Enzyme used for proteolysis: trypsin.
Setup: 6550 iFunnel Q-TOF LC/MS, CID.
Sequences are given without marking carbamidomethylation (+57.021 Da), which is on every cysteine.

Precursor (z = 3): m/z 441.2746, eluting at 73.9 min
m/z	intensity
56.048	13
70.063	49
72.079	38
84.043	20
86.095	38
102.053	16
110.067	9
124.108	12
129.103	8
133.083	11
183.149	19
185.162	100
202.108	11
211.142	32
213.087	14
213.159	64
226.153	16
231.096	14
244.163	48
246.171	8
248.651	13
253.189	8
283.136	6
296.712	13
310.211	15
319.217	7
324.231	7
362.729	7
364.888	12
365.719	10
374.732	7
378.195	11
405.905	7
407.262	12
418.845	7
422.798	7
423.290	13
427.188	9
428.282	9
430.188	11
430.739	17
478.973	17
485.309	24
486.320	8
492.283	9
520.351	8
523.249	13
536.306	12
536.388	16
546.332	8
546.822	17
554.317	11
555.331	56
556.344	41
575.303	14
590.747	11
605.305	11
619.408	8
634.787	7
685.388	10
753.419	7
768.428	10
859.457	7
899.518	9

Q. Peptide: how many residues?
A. The peptide is 13 residues long.

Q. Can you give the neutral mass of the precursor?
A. It comes to 1320.802 Da, via (m/z − 1.00728) × 3.

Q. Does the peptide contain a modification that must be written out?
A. None.

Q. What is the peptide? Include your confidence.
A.
1. LVPLLTEAGALPK - 99%

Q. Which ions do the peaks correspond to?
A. 244.16 is y(2), 428.28 is y(4), 485.31 is y(5), 556.34 is y(6), 685.39 is y(7), 899.52 is y(9), 555.33 is y(11)++, 213.16 is b(2), 310.21 is b(3), 423.29 is b(4), 536.39 is b(5), 129.10 is y(1)-H2O, 226.15 is y(2)-H2O, 768.43 is y(8)-H2O, 546.33 is y(11)-H2O++, 546.82 is y(11)-NH3++, 619.41 is b(6)-H2O, 185.16 is a(2), 183.15 is PL-CO internal, 211.14 is PL internal, 213.09 is TE-H2O internal, 231.10 is TE internal, 554.32 is PLLTE internal, 70.06 is P immonium, 72.08 is V immonium, 84.04 is E-H2O immonium, 86.10 is L/I immonium

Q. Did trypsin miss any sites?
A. No missed sites.